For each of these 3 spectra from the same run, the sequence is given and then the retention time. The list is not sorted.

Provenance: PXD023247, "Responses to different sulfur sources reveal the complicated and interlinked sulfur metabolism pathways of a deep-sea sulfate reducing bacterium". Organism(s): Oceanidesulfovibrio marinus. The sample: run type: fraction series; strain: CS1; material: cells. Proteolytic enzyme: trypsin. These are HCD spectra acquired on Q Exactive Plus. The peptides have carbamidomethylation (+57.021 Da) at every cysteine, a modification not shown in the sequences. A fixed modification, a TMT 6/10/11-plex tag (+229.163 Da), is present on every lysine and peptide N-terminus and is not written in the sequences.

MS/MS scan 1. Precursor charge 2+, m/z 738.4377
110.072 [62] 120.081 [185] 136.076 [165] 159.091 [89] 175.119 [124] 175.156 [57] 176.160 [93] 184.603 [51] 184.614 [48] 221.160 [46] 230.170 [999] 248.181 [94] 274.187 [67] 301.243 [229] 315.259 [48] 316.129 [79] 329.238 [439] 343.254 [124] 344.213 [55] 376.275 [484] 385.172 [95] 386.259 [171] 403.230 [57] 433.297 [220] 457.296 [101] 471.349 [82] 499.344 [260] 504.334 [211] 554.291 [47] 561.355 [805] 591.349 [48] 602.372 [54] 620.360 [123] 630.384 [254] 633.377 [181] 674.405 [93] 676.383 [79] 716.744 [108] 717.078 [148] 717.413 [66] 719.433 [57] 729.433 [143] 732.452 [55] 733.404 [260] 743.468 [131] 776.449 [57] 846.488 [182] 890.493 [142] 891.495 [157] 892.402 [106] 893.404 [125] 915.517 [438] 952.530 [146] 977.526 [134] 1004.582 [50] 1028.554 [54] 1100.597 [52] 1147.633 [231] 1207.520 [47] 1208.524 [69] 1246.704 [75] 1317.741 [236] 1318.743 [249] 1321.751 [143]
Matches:
* VGLMLGDGQK, almost certain
Fragment matches:
230.170: cleaved tag
561.355: y3
376.275: y1
329.238: b1
915.517: b7
499.344: b3
733.404: y5
630.384: b4
1147.633: y9
301.243: a1
504.334: y2
846.488: y6
386.259: b2
729.433: parent-H2O 2+
977.526: y7
743.468: b5
471.349: a3
676.383: y4
1100.597: b9
Recorded at 39.3 min

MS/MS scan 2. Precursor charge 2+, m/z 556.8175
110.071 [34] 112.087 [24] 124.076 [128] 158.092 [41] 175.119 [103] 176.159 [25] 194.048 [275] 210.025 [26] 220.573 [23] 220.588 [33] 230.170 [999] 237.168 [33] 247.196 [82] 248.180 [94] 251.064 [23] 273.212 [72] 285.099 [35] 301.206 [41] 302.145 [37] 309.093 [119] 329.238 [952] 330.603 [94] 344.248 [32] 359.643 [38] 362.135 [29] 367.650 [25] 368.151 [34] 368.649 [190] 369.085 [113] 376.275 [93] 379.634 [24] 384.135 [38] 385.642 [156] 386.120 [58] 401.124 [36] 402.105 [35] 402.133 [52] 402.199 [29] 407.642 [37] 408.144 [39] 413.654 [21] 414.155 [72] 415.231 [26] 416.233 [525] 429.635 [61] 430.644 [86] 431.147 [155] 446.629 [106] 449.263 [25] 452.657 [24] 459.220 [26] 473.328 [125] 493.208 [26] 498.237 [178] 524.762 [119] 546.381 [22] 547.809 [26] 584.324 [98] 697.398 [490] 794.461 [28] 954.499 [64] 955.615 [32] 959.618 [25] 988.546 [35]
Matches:
* ADPAPISGR, almost certain
Fragment matches:
230.170: cleaved tag
416.233: b2
697.398: y7
175.119: y1
584.324: b4
273.212: a1
158.092: y1-NH3
301.206: b1
302.145: y3-NH3
794.461: b6
547.809: parent-H2O 2+
415.231: y4-NH3
112.087: imm(R-NH3)
Recorded at 15.7 min

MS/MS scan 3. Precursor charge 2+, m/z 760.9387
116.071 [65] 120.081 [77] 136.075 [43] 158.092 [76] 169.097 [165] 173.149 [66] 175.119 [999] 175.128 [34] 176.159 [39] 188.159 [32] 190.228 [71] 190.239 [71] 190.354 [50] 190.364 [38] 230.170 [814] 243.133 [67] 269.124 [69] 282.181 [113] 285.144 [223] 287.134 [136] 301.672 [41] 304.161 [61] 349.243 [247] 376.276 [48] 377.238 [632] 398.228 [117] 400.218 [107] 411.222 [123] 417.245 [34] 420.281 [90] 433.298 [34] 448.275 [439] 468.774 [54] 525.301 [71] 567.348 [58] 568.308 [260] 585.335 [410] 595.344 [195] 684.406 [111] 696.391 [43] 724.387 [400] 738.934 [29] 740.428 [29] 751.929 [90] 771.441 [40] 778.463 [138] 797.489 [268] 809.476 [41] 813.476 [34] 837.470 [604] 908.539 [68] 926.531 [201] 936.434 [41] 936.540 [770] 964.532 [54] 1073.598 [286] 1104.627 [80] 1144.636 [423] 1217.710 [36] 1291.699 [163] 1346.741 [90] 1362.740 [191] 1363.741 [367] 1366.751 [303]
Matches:
* FAFELVPALER, almost certain
Fragment matches:
175.119: y1
230.170: cleaved tag
936.540: b6
377.238: b1
837.470: b5
448.275: b2
1144.636: y10
585.335: y5
724.387: b4
1073.598: y9
797.489: y7
568.308: y5-NH3
349.243: a1
926.531: y8
595.344: b3
169.097: internal-PA
287.134: y2-NH3
411.222: internal-PALE
282.181: internal-PAL
684.406: y6
400.218: y3-NH3
420.281: a2
751.929: parent-H2O 2+
1104.627: b8
120.081: imm(F)
158.092: y1-NH3
908.539: a6
243.133: internal-EL
304.161: y2
567.348: a3
696.391: a4
809.476: a5
1217.710: b9
417.245: y3
Recorded at 56.8 min